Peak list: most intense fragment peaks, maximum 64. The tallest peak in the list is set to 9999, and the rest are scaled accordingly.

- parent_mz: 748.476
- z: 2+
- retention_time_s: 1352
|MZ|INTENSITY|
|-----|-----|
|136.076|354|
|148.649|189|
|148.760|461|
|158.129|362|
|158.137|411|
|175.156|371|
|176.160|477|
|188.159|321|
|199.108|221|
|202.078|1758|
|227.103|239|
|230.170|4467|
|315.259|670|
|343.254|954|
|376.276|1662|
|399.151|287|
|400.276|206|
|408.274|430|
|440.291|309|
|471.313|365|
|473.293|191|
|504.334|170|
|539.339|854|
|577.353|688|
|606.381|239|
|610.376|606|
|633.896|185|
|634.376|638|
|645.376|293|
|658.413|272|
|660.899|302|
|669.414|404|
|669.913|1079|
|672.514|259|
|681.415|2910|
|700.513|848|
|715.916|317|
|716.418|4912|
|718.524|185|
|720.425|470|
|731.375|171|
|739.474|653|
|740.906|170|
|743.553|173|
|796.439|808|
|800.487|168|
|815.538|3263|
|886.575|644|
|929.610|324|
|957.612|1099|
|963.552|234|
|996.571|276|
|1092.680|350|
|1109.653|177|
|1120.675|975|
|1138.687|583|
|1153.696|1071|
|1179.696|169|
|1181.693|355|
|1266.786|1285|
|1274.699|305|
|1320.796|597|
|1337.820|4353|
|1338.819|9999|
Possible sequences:
* (+229.16)-IK(+229.16)DAAYK(+229.16) 0.99
Chemical formula: C61[13C]12H121N12[15N]3O17
Matched intensity: 40%
Backbone bonds with an ion: 6 of 6
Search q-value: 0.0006
Order not fixed by the main ion series: none
Assignments:
| m/z | ion |
|---|---|
| 376.28 | y1 +K(+229.16) |
| 539.34 | y2 +Y |
| 610.38 | y3 +A |
| 681.42 | y4 +A |
| 796.44 | y5 +D |
| 1153.70 | y6 +K(+229.16) |
| 577.35 | y6^2 |
| 343.25 | b1 +(+229.16)-I |
| 700.51 | b2 +K(+229.16) |
| 815.54 | b3 +D |
| 886.58 | b4 +A |
| 957.61 | b5 +A |
| 1120.68 | b6 +Y |
| 315.26 | a1 |
| 672.51 | a2 |
| 1092.68 | a6 |
| 739.47 | precursor-H2O^2 |
| 136.08 | Imm-Y |
| 230.17 | whole tag |

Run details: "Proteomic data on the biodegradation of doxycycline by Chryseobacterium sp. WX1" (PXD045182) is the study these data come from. Species of origin: Chryseobacterium sp. P567. Cleaved with trypsin. These are HCD spectra acquired on Orbitrap Exploris 480.